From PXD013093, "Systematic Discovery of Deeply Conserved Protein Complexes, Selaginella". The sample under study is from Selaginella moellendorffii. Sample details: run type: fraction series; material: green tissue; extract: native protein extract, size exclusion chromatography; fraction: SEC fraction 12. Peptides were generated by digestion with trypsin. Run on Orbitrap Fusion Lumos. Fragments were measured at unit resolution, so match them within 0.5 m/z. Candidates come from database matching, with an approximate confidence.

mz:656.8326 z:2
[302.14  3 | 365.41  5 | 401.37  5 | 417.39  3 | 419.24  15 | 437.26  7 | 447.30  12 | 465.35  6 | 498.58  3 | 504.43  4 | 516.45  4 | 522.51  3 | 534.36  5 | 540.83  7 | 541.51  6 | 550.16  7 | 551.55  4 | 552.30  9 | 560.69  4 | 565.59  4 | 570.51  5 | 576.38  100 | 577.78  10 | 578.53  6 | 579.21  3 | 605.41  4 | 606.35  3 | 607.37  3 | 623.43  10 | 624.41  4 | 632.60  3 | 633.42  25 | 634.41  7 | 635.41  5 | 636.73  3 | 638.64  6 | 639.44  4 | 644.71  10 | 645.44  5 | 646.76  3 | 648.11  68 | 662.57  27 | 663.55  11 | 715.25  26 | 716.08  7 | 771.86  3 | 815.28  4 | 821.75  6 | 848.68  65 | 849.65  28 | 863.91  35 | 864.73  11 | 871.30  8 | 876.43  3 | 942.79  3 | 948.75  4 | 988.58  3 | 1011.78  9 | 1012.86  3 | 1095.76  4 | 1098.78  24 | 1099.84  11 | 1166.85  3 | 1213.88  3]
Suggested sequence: VDSYWPSLFAK (prob. 99%)
Modified residues: none | Calculated monoisotopic mass: 1311.6499 Da | Mass error: +0.5 ppm | Order taken from the database: S7-L8
Annotated peaks: y3 +FAK at 365.41 | y5 +SL at 565.59 | y6 +P at 662.57 | y7 +W at 848.68 | y8 +Y at 1011.78 | y9 +S at 1098.78 | y10 +D at 1213.88 | b4 at 465.35 | b8 at 948.75 | b9 +F at 1095.76 | b10 +A at 1166.85 | y6-NH3 at 645.44 | b4-H2O at 447.30 | b5-H2O at 633.42 | a5 at 623.43 | precursor-H2O^2+ at 648.11 | b5-H2O isotope at 634.41 | y6 isotope at 663.55 | y7 isotope at 849.65 | y8 isotope at 1012.86 | y9 isotope at 1099.84